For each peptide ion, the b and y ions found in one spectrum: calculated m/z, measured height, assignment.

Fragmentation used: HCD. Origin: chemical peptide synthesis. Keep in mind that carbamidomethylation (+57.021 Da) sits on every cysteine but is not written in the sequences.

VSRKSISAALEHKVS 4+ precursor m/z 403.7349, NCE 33
<pre>
> 106.05(63) (y1)
> 187.11(9) (b2)
> 205.12(15) (y2)
> 235.64(32) (y4^2)
> 279.67(31) (b5^2)
> 300.16(8) (y5^2)
> 333.21(53) (y3)
> 336.21(13) (b6^2)
> 343.21(23) (b3)
> 356.70(29) (y6^2)
> 379.73(13) (b7^2)
> 392.22(44) (y7^2)
> 415.25(30) (b8^2)
> 427.24(3) (b12^3)
> 427.74(22) (y8^2)
> 450.77(39) (b9^2)
> 469.94(43) (b13^3)
> 470.27(100) (y4)
> 471.26(21) (y9^2)
> 471.30(29) (b4)
> 475.94(4) (y13^3)
> 502.96(4) (b14^3)
> 504.95(31) (y14^3)
> 507.31(7) (b10^2)
> 527.80(2) (y10^2)
> 558.34(32) (b5)
> 571.83(4) (b11^2)
> 599.31(38) (y5)
> 640.36(4) (b12^2)
> 671.42(12) (b6)
> 704.41(5) (b13^2)
> 712.40(24) (y6)
> 713.41(10) (y13^2)
> 758.45(5) (b7)
> 783.44(26) (y7)
> 829.49(5) (b8)
> 854.47(8) (y8)
> 900.53(13) (b9)
> 941.51(7) (y9)
> 1013.61(2) (b10)
> 1142.65(3) (b11)
</pre>

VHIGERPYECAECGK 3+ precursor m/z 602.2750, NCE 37
<pre>
> 147.11(20) (y1)
> 204.13(34) (y2)
> 237.13(100) (b2)
> 350.22(14) (b3)
> 364.16(47) (y3)
> 493.21(9) (y4)
> 557.22(4) (y9^2)
> 564.24(8) (y5)
> 621.29(3) (b10^2)
> 635.27(4) (y10^2)
> 724.28(10) (y6)
> 728.30(72) (y12^2)
> 784.85(67) (y13^2)
> 853.32(6) (y7)
> 1016.38(2) (y8)
> 1113.43(12) (y9)
</pre>

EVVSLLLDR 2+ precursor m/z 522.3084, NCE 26
<pre>
> 175.12(5) (y1)
> 229.12(40) (b2)
> 290.15(14) (y2)
> 315.20(2) (y5^2)
> 328.19(8) (b3)
> 358.72(4) (y6^2)
> 403.23(40) (y3)
> 408.25(12) (y7^2)
> 415.22(3) (b4)
> 516.31(71) (y4)
> 528.30(2) (b5)
> 629.40(33) (y5)
> 641.39(2) (b6)
> 716.43(100) (y6)
> 815.50(79) (y7)
</pre>

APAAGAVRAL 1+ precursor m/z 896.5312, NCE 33
<pre>
> 169.10(24) (b2)
> 240.13(48) (b3)
> 359.24(24) (y3)
> 368.19(76) (b5)
> 439.23(91) (b6)
> 538.30(52) (b7)
> 694.40(100) (b8)
> 765.44(58) (b9)
</pre>

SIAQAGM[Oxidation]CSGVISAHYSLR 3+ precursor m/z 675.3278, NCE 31
<pre>
> 175.12(12) (y1)
> 201.12(39) (b2)
> 272.16(13) (b3)
> 338.18(3) (y5^2)
> 375.24(12) (y3)
> 400.22(3) (b4)
> 417.22(9) (y7^2)
> 471.26(5) (b5)
> 473.76(5) (y8^2)
> 538.30(15) (y4)
> 551.80(3) (y10^2)
> 595.32(8) (y11^2)
> 675.36(100) (y5)
> 746.39(13) (y6)
> 748.85(8) (y13^2)
> 777.36(23) (y14^2)
> 812.88(33) (y15^2)
> 833.43(39) (y7)
> 868.89(7) (b17^2)
> 912.43(14) (y17^2)
> 946.51(29) (y8)
> 1045.58(5) (y9)
> 1102.60(14) (y10)
> 1189.63(10) (y11)
> 1349.66(7) (y12)
</pre>

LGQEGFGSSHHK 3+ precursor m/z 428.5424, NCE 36
<pre>
> 147.11(25) (y1)
> 171.11(29) (b2)
> 284.17(89) (y2)
> 298.15(4) (y5^2)
> 299.17(11) (b3)
> 326.66(16) (y6^2)
> 400.20(13) (y7^2)
> 421.23(23) (y3)
> 428.21(13) (b4)
> 428.71(12) (y8^2)
> 493.23(6) (y9^2)
> 508.26(16) (y4)
> 585.77(6) (y11^2)
> 595.29(30) (y5)
> 652.32(100) (y6)
> 799.38(23) (y7)
> 856.41(49) (y8)
> 985.45(29) (y9)
</pre>

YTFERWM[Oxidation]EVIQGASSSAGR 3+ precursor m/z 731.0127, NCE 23
<pre>
> 175.12(2) (y1)
> 232.14(2) (y2)
> 265.12(7) (b2)
> 303.18(5) (y3)
> 390.21(9) (y4)
> 410.70(22) (y9^2)
> 467.24(13) (y10^2)
> 477.24(15) (y5)
> 515.73(3) (b7^2)
> 516.78(1) (y11^2)
> 564.27(34) (y6)
> 580.25(20) (b8^2)
> 629.78(66) (b9^2)
> 635.31(18) (y7)
> 686.32(34) (b10^2)
> 692.33(100) (y8)
> 697.33(3) (b5)
> 750.35(35) (b11^2)
> 778.86(23) (b12^2)
> 814.38(13) (b13^2)
> 820.39(68) (y9)
> 857.90(5) (b14^2)
> 883.41(3) (b6)
> 890.43(4) (y16^2)
> 933.47(26) (y10)
> 963.96(13) (y17^2)
> 1014.48(2) (y18^2)
> 1030.45(4) (b7)
> 1159.49(6) (b8)
> 1258.56(23) (b9)
> 1371.64(15) (b10)
</pre>

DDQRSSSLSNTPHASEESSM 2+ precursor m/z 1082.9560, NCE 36
<pre>
> 237.09(6) (y2)
> 324.12(8) (y3)
> 359.12(5) (b3)
> 515.22(11) (b4)
> 596.27(19) (b11^2)
> 602.25(4) (b5)
> 644.79(5) (b12^2)
> 669.24(4) (y6)
> 689.28(9) (b6)
> 713.32(100) (b13^2)
> 748.84(45) (b14^2)
> 776.32(11) (b7)
> 792.36(26) (b15^2)
> 856.88(36) (b16^2)
> 877.34(24) (y8)
> 889.40(28) (b8)
> 921.40(49) (b17^2)
> 964.91(21) (b18^2)
> 967.93(33) (y18^2)
> 974.39(72) (y9)
> 976.43(14) (b9)
> 1008.43(6) (b19^2)
> 1090.48(27) (b10)
> 1191.52(76) (b11)
> 1425.64(10) (b13)
</pre>

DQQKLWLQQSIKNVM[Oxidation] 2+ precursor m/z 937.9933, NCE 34
<pre>
> 166.05(49) (y1)
> 244.09(100) (b2)
> 265.12(27) (y2)
> 372.15(50) (b3)
> 379.16(11) (y3)
> 500.25(19) (b4)
> 507.26(66) (y4)
> 613.33(87) (b5)
> 620.34(18) (y5)
> 628.33(7) (b10^2)
> 707.38(27) (y6)
> 799.41(36) (b6)
> 805.94(22) (b13^2)
> 835.43(13) (y7)
> 912.49(20) (b7)
> 963.49(13) (y8)
> 1076.58(20) (y9)
> 1262.66(10) (y10)
</pre>

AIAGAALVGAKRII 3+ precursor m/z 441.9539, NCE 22
<pre>
> 185.13(12) (b2)
> 256.17(2) (b3)
> 384.22(1) (b5)
> 470.82(2) (y9^2)
> 506.34(2) (y10^2)
> 534.85(15) (y11^2)
> 570.37(100) (y12^2)
> 626.91(1) (y13^2)
> 657.44(3) (y6)
> 756.51(2) (y7)
</pre>

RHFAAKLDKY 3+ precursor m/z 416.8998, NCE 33
<pre>
> 147.59(14) (b2^2)
> 182.08(62) (y1)
> 221.12(55) (b3^2)
> 256.64(33) (b4^2)
> 292.16(6) (b5^2)
> 294.17(100) (b2)
> 310.18(31) (y2)
> 333.69(8) (y5^2)
> 369.21(4) (y6^2)
> 404.73(3) (y7^2)
> 412.75(22) (b7^2)
> 425.20(21) (y3)
> 441.24(36) (b3)
> 470.26(32) (b8^2)
> 512.27(40) (b4)
> 534.31(17) (b9^2)
> 538.29(28) (y4)
> 546.80(2) (y9^2)
> 583.31(57) (b5)
> 666.38(15) (y5)
> 711.40(26) (b6)
> 737.42(12) (y6)
> 808.46(5) (y7)
> 824.49(8) (b7)
> 939.52(13) (b8)
> 955.52(1) (y8)
</pre>